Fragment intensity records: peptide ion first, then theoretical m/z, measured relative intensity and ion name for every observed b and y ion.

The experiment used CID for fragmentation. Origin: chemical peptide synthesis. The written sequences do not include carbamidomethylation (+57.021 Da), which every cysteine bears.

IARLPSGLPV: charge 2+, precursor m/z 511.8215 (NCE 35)
215.139;51.0 (y2+)
328.223;1.0 (y3+)
341.230;1.0 (b3+)
404.756;5.0 (b8++)
453.282;18.0 (b9++)
454.314;10.0 (b4+)
455.279;1.0 (y9++)
472.277;3.0 (y5+)
569.329;2.0 (y6+)
638.398;1.0 (b6+)
682.413;1.0 (y7+)
695.420;2.0 (b7+)
808.504;100.0 (b8+)
838.515;2.0 (y8+)

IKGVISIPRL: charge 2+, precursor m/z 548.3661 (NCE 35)
242.186;10.0 (b2+)
299.208;1.0 (b3+)
385.256;12.0 (y3+)
398.276;12.0 (b4+)
399.266;2.0 (y7++)
427.777;2.0 (y8++)
482.819;2.0 (b9++)
491.824;45.0 (y9++)
498.340;9.0 (y4+)
511.360;15.0 (b5+)
585.372;37.0 (y5+)
598.392;4.0 (b6+)
698.456;58.0 (y6+)
711.476;8.0 (b7+)
797.524;7.0 (y7+)
854.546;100.0 (y8+)

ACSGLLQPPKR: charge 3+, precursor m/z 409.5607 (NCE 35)
232.075;10.0 (b2+)
249.163;2.0 (y4++)
319.107;2.0 (b3+)
369.735;5.0 (y6++)
400.267;3.0 (y3+)
426.277;2.0 (y7++)
454.787;8.0 (y8++)
489.213;4.0 (b5+)
497.319;6.0 (y4+)
498.303;100.0 (y9++)
578.319;2.0 (y10++)

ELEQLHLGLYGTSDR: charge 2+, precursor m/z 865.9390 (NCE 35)
377.178;4.0 (y3+)
500.235;8.0 (b4+)
535.247;24.0 (y5+)
559.783;12.0 (y10++)
613.319;12.0 (b5+)
616.325;4.0 (y11++)
680.354;12.0 (y12++)
698.310;44.0 (y6+)
744.876;24.0 (y13++)
750.378;40.0 (b6+)
801.418;32.0 (y14++)
811.394;40.0 (y7+)
868.416;8.0 (y8+)
920.484;8.0 (b8+)
981.500;80.0 (y9+)
1033.568;24.0 (b9+)
1118.559;100.0 (y10+)
1196.631;20.0 (b10+)
1231.643;24.0 (y11+)
1253.652;4.0 (b11+)
1359.702;4.0 (y12+)
1556.759;12.0 (b14+)

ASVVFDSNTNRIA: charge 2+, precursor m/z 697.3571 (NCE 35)
203.139;2.0 (y2+)
258.145;3.0 (b3+)
357.213;8.0 (b4+)
359.240;4.0 (y3+)
473.283;6.0 (y4+)
504.282;5.0 (b5+)
568.788;4.0 (y10++)
574.331;8.0 (y5+)
596.291;100.0 (b11++)
618.323;5.0 (y11++)
619.309;6.0 (b6+)
652.833;52.0 (b12++)
661.839;3.0 (y12++)
688.374;12.0 (y6+)
706.341;1.0 (b7+)
775.406;12.0 (y7+)
820.384;3.0 (b8+)
890.433;19.0 (y8+)
921.431;4.0 (b9+)
1035.474;2.0 (b10+)
1037.501;29.0 (y9+)
1136.569;6.0 (y10+)
1191.575;24.0 (b11+)

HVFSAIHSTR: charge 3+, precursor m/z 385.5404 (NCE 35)
175.119;6.0 (y1+)
192.605;2.0 (b3++)
237.135;53.0 (b2+)
250.632;92.0 (y4++)
271.640;1.0 (b5++)
276.167;7.0 (y2+)
307.174;16.0 (y5++)
328.182;1.0 (b6++)
342.693;10.0 (y6++)
363.199;91.0 (y3+)
396.711;23.0 (b7++)
440.227;6.0 (b8++)
459.743;100.0 (y8++)
471.235;2.0 (b4+)
490.751;3.0 (b9++)
500.258;95.0 (y4+)
509.277;62.0 (y9++)
542.272;47.0 (b5+)
613.342;7.0 (y5+)
655.356;49.0 (b6+)
684.379;4.0 (y6+)
771.411;5.0 (y7+)

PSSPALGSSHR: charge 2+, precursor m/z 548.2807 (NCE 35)
175.119;7.0 (y1+)
185.092;4.0 (b2+)
272.124;14.0 (b3+)
312.178;4.0 (y2+)
328.677;2.0 (y6++)
364.196;3.0 (y7++)
369.177;7.0 (b4+)
399.210;10.0 (y3+)
412.722;33.0 (y8++)
440.214;9.0 (b5+)
456.238;100.0 (y9++)
461.225;2.0 (b10++)
486.242;13.0 (y4+)
499.754;22.0 (y10++)
543.263;46.0 (y5+)
553.298;1.0 (b6+)
610.320;2.0 (b7+)
656.347;39.0 (y6+)
697.352;3.0 (b8+)
727.385;8.0 (y7+)
784.384;3.0 (b9+)
824.437;93.0 (y8+)
911.469;23.0 (y9+)
921.442;12.0 (b10+)
998.501;10.0 (y10+)

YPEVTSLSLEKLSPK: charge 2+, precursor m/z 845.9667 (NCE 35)
244.166;8.8 (y2+)
261.123;7.0 (b2+)
331.198;19.3 (y3+)
390.166;24.6 (b3+)
444.282;7.0 (y4+)
489.234;14.0 (b4+)
551.329;5.3 (y10++)
572.377;42.1 (y5+)
590.282;7.0 (b5+)
601.853;7.0 (y11++)
624.330;1.8 (b11++)
651.387;15.8 (y12++)
677.314;3.5 (b6+)
680.872;7.0 (b12++)
701.419;24.6 (y6+)
715.909;33.3 (y13++)
724.388;40.4 (b13++)
764.435;94.7 (y14++)
772.914;17.5 (b14++)
790.398;24.6 (b7+)
814.503;100.0 (y7+)
877.430;1.8 (b8+)
901.535;71.9 (y8+)
990.514;7.0 (b9+)
1014.619;24.6 (y9+)
1101.651;57.9 (y10+)
1119.557;19.3 (b10+)
1202.699;100.0 (y11+)
1247.652;7.0 (b11+)
1301.767;24.6 (y12+)
1360.736;33.3 (b12+)
1430.810;28.1 (y13+)
1447.768;52.6 (b13+)
1544.821;3.5 (b14+)

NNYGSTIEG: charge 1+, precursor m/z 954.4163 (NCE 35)
392.156;20.8 (b3+)
449.178;20.8 (b4+)
536.210;8.3 (b5+)
563.267;27.1 (y6+)
637.258;29.2 (b6+)
726.330;85.4 (y7+)
750.342;85.4 (b7+)
840.373;16.7 (y8+)
879.384;100.0 (b8+)

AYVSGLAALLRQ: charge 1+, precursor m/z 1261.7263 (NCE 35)
416.262;2.0 (y3+)
478.230;1.0 (b5+)
529.346;2.0 (y4+)
591.314;8.0 (b6+)
600.383;3.0 (y5+)
662.351;7.0 (b7+)
671.420;2.0 (y6+)
733.388;19.0 (b8+)
784.504;3.0 (y7+)
841.525;9.0 (y8+)
846.472;19.0 (b9+)
928.557;15.0 (y9+)
959.556;6.0 (b10+)
1027.626;8.0 (y10+)
1115.657;100.0 (b11+)
1190.689;1.0 (y11+)

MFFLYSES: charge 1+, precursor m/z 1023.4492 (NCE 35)
426.185;11.0 (b3+)
485.188;4.0 (y4+)
539.269;14.0 (b4+)
598.272;10.0 (y5+)
702.332;58.0 (b5+)
745.340;18.0 (y6+)
789.364;23.0 (b6+)
892.409;6.0 (y7+)
918.407;100.0 (b7+)

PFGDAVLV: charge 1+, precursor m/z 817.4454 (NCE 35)
245.128;2.0 (b2+)
302.150;7.0 (b3+)
401.276;1.0 (y4+)
417.177;78.0 (b4+)
488.214;26.0 (b5+)
516.303;1.0 (y5+)
573.324;1.0 (y6+)
587.282;100.0 (b6+)
700.366;98.0 (b7+)